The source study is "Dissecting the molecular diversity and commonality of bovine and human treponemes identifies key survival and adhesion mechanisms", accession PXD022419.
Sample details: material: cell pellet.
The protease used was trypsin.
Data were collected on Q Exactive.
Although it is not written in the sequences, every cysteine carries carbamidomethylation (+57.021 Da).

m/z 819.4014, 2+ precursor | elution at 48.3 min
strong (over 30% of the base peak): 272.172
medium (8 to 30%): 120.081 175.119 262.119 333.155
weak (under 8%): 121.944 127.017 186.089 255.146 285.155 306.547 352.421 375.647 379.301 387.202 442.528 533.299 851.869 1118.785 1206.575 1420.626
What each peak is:
175.12 y(1)+ +R
272.17 y(2)+ +P
387.20 y(3)+ +D
1206.58 y(11)+
262.12 b(2)+ +FN
333.16 b(3)+ +A
255.15 y(2)-NH3+
186.09 internal NA
285.16 internal NAV
120.08 Imm-F
Peptide matches:
1. FNAVVAGNTTFEDPR: fairly high
Mods: none | Mass error: +2.3 ppm | Explained intensity: 86% | Cleavages seen: 6 of 14 | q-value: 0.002 | From protein: Uncharacterized protein (HMPREF9195_01512, A0AA87NTU1) | Position in protein: 212-226 | Residues whose order the peaks leave open: F1-N2, V5-E12